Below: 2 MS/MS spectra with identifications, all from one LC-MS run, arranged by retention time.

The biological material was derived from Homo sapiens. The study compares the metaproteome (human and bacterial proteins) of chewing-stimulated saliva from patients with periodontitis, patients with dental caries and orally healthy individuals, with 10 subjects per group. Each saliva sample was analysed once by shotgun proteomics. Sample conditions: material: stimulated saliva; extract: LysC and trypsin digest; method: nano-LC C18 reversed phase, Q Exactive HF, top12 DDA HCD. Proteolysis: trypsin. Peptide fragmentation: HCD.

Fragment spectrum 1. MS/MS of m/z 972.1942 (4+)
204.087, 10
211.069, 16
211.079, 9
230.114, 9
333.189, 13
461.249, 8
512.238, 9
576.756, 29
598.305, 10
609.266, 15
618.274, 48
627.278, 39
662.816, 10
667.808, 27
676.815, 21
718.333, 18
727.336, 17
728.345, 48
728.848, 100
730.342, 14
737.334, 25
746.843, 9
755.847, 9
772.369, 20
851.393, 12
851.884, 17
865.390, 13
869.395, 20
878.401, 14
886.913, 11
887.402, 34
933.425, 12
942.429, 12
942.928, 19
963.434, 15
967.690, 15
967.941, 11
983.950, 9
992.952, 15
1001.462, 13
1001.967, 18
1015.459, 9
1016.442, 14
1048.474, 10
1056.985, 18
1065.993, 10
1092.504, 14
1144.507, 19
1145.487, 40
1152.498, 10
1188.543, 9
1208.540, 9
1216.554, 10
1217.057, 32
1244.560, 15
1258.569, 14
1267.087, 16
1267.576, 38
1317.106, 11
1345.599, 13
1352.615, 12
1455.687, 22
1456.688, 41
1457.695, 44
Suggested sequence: EQDRAHQTGETVTGSGTQTQAGATQTVEQ(deam)DSSHQTGR
Assignment confidence: near certain
Modifications: deamidation on Q29
Calculated monoisotopic mass: 3884.7393 Da
Precursor mass error: +2.1 ppm
Taxon: Homo sapiens
Observed mass: 3884.748 Da
Fragment matches:
204.087, 10 ?
211.069, 16 ?
211.079, 9 ?
230.114, 9 a2
333.189, 13 y3
461.249, 8 y4
512.238, 9 b9(2+)
576.756, 29 b10(2+)
598.305, 10 y5
609.266, 15 ?
618.274, 48 b11-H2O(2+)
627.278, 39 b11(2+)
662.816, 10 ?
667.808, 27 b12-H2O(2+)
676.815, 21 b12(2+)
718.333, 18 b13-H2O(2+)
727.336, 17 b13(2+)
728.345, 48 ?
728.848, 100 ?
730.342, 14 ?
737.334, 25 b6
746.843, 9 b14-H2O(2+)
755.847, 9 b14(2+)
772.369, 20 y7
851.393, 12 ?
851.884, 17 y16(2+)
865.390, 13 b7
869.395, 20 y8-H2O
878.401, 14 b17(2+)
886.913, 11 ?
887.402, 34 y8
933.425, 12 b18-H2O(2+)
942.429, 12 b18(2+)
942.928, 19 y18-NH3(2+)
963.434, 15 ?
967.690, 15 precursor-H2O(4+)
967.941, 11 precursor-NH3(4+)
983.950, 9 b19-H2O(2+)
992.952, 15 b19(2+)
1001.462, 13 ?
1001.967, 18 y19(2+)
1015.459, 9 ?
1016.442, 14 y9
1048.474, 10 b20-NH3(2+)
1056.985, 18 b20(2+)
1065.993, 10 y20(2+)
1092.504, 14 b21(2+)
1144.507, 19 ?
1145.487, 40 y10
1152.498, 10 b10
1188.543, 9 y23(2+)
1208.540, 9 y24-NH3(2+)
1216.554, 10 ?
1217.057, 32 y24(2+)
1244.560, 15 y11
1258.569, 14 y25-H2O(2+)
1267.087, 16 ?
1267.576, 38 y25(2+)
1317.106, 11 y26(2+)
1345.599, 13 y12
1352.615, 12 b12
1455.687, 22 ?
1456.688, 41 ?
1457.695, 44 ?

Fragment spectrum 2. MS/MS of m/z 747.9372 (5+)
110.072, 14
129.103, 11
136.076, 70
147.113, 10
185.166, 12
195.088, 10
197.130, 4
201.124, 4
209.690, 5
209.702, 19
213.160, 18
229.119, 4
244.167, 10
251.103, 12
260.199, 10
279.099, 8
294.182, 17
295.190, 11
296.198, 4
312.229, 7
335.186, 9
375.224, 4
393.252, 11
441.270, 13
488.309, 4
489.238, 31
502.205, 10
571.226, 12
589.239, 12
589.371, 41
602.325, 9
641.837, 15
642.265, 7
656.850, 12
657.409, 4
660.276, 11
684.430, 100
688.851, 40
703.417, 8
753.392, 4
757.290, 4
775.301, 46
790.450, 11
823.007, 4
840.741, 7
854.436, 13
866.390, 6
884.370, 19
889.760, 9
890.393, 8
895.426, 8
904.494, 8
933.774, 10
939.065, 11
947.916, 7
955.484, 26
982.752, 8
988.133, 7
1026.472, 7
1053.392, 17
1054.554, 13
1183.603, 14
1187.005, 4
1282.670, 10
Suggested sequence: HGSYGSADYDYGESGFRHSQHGSVSYNSNPVVFK
Assignment confidence: very likely
Modifications: none
Calculated monoisotopic mass: 3734.6411 Da
Precursor mass error: +2.3 ppm
Taxon: Homo sapiens
Observed mass: 3734.650 Da
Fragment matches:
110.072, 14 immonium H
129.103, 11 y1-H2O
136.076, 70 immonium Y
147.113, 10 y1
185.166, 12 ?
195.088, 10 b2
197.130, 4 y3(2+)
201.124, 4 ?
209.690, 5 ?
209.702, 19 ?
213.160, 18 ?
229.119, 4 ?
244.167, 10 ?
251.103, 12 ?
260.199, 10 ?
279.099, 8 ?
294.182, 17 y2
295.190, 11 y5(2+)
296.198, 4 internal PVV
312.229, 7 ?
335.186, 9 ?
375.224, 4 ?
393.252, 11 y3
441.270, 13 ?
488.309, 4 ?
489.238, 31 ?
502.205, 10 b5
571.226, 12 b6-H2O
589.239, 12 b6
589.371, 41 y5
602.325, 9 ?
641.837, 15 ?
642.265, 7 b7-H2O
656.850, 12 ?
657.409, 4 ?
660.276, 11 b7
684.430, 100 ?
688.851, 40 ?
703.417, 8 y6
753.392, 4 ?
757.290, 4 b8-H2O
775.301, 46 b8
790.450, 11 y7
823.007, 4 ?
840.741, 7 y23(3+)
854.436, 13 ?
866.390, 6 ?
884.370, 19 ?
889.760, 9 ?
890.393, 8 ?
895.426, 8 ?
904.494, 8 y8
933.774, 10 ?
939.065, 11 ?
947.916, 7 ?
955.484, 26 ?
982.752, 8 b27(3+)
988.133, 7 ?
1026.472, 7 ?
1053.392, 17 b10
1054.554, 13 ?
1183.603, 14 ?
1187.005, 4 ?
1282.670, 10 ?